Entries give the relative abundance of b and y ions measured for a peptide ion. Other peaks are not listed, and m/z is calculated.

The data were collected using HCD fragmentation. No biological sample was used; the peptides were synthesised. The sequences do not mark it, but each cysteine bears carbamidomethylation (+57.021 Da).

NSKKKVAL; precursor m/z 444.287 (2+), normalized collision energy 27
132.102 333 y1
203.139 555 y2
343.750 444 y6 2+
378.740 999 b7 2+
387.266 555 y7 2+
558.397 777 y5
686.492 555 y6

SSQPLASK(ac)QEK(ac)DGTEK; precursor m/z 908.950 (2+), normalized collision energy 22
147.113 10 y1
276.155 20 y2
303.130 30 b3
400.183 20 b4
434.225 50 y4
513.267 60 b5
549.251 50 y5
584.304 110 b6
671.336 30 b7
719.357 40 y6
757.888 999 y13 2+
821.918 140 y14 2+
841.441 40 b8
848.400 60 y7
969.500 10 b9
976.458 90 y8
1146.564 60 y9
1233.596 260 y10
1268.648 20 b11
1304.633 140 y11
1383.675 30 b12
1417.717 20 y12
1514.770 190 y13

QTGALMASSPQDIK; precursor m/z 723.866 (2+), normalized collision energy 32
147.113 225 y1
230.114 450 b2
260.197 310 y2
287.135 113 b3
358.172 253 b4
375.224 155 y3
471.256 98 b5
503.282 28 y4
545.284 28 y10 2+
600.335 816 y5
602.297 28 b6
673.334 14 b7
687.367 324 y6
774.399 619 y7
845.436 999 y8
976.477 886 y9
1089.561 338 y10
1160.598 70 y11
1217.620 338 y12
1318.667 56 y13

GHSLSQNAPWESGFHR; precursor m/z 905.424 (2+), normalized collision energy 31
175.119 170 y1
195.088 509 b2
282.120 420 b3
312.178 30 y2
395.204 100 b4
482.236 110 b5
516.268 40 y4
603.300 230 y5
610.294 40 b6
724.337 120 b7
732.342 50 y6
795.374 310 b8
808.384 90 y14 2+
876.914 80 y15 2+
918.422 40 y7
1015.474 999 y8
1086.512 310 y9
1200.554 220 y10
1328.613 190 y11
1415.645 220 y12
1528.729 100 y13
1615.761 100 y14

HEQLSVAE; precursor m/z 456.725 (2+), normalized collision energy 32
148.060 999 y1
219.098 579 y2
267.109 290 b2
298.145 100 b5 2+
318.166 20 y3
395.167 290 b3
508.251 310 b4
595.283 400 b5
694.352 250 b6
765.389 80 b7